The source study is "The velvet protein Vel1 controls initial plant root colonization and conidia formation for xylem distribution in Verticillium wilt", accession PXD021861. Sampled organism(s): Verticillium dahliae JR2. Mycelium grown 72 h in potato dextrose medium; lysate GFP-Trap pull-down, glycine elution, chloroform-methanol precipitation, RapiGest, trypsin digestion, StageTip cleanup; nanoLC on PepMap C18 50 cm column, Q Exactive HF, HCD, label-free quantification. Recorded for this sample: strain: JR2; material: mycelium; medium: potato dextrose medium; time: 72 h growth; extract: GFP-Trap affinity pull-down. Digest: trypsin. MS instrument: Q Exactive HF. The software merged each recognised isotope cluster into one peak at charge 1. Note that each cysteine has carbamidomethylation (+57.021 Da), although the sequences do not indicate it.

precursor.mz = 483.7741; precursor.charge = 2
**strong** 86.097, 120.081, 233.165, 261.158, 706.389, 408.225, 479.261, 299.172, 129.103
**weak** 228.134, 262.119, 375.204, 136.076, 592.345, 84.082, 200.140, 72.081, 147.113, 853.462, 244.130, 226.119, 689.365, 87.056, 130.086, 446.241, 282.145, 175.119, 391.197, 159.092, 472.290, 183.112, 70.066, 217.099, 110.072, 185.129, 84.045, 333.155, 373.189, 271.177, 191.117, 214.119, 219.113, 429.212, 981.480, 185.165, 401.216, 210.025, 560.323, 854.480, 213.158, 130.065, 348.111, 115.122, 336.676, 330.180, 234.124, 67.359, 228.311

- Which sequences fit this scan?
  LFNLAFNK
Certainty: confident, 99%
Close rivals: none in contention

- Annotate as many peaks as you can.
    147.11 y_1
  408.23 y_3
  479.26 y_4
  592.35 y_5
  853.46 y_7
  261.16 b_2
  375.20 b_3
  706.39 b_6
  129.10 y_1-H2O
  130.09 y_1-NH3
  244.13 y_2-NH3
  391.20 y_3-NH3
  689.37 b_6-NH3
  233.17 a_2
  185.13 LA internal
  191.12 AF-CO internal
  200.14 NL-CO internal
  219.11 AF internal
  228.13 NL internal
  234.12 FN-CO internal
  262.12 FN internal
  299.17 NLA internal
  333.16 AFN internal
  446.24 FNLA internal
  84.08 Imm-K-NH3
  86.10 Imm-L/I
  87.06 Imm-N
  120.08 Imm-F

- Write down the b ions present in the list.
  b2, b3 and b6.